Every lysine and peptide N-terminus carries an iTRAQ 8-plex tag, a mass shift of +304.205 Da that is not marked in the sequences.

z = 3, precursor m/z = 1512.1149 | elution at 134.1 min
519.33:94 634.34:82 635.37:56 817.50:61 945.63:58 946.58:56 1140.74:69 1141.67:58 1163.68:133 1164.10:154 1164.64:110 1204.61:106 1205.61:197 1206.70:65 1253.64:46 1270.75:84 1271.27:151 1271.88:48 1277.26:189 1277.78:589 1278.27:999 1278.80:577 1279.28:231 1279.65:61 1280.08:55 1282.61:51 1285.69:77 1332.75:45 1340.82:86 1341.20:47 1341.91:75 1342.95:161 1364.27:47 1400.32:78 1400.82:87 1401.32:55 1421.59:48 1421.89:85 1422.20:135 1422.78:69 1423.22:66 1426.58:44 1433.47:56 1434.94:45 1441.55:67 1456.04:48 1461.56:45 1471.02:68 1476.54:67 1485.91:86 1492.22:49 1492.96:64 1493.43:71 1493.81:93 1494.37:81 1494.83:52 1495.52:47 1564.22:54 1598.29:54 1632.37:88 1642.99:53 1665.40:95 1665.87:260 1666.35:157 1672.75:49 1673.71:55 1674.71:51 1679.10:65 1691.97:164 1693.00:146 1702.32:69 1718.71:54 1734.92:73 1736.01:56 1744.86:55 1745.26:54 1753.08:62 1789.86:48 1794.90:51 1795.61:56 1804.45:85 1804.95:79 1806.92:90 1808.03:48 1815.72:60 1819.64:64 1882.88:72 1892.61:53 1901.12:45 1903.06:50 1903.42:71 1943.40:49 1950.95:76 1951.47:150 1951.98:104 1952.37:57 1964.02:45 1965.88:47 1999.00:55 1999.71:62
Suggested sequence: VDNALQ[+0.9840]SGNSQESVTEQ[+0.9840]DSKDSTYSLSSTLTLSK - very weak; alternatively VDNALQSGN[+0.9840]SQESVTEQ[+0.9840]DSKDSTYSLSSTLTLSK - very weak; alternatively VDNALQ[+0.9840]SGN[+0.9840]SQESVTEQDSKDSTYSLSSTLTLSK - very weak; alternatively VDN[+0.9840]ALQSGNSQESVTEQ[+0.9840]DSKDSTYSLSSTLTLSK - very weak
Positional isomers that this scan does not fully resolve.
Peaks accounted for under the best match:
1277.78,y30(3+)
1665.87,y25(2+)
1691.97,y13
1164.10,y16(2+)
1951.47,y31(2+)
1693.00,y13 isotope
1422.20,b21(2+)
1204.61,b9
519.33,b2
1493.81,y22(2+)
1806.92,y14
1632.37,b25-H2O(2+)
1400.82,y20(2+)
1340.82,y10
1485.91,y11-H2O
634.34,y3-NH3
1285.69,y18(2+)
1734.92,b14
1140.74,y8
817.50,b5
1141.67,y8 isotope
1736.01,b14 isotope
1999.00,b32(2+)
1794.90,y28(2+)
1808.03,y14 isotope
1253.64,y9

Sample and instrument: Sample source (organism): Mus musculus. Experimental condition: material: brain; treatment: in vivo formaldehyde crosslinking (transcardiac perfusion); extract: anti-PrP immunoprecipitation eluate (HuM-D18 Fab), tryptic peptides. Peptides were generated by digestion with trypsin. Instrument: Orbitrap Fusion, CID. Low-resolution MS/MS; allow 0.5 m/z on fragment masses.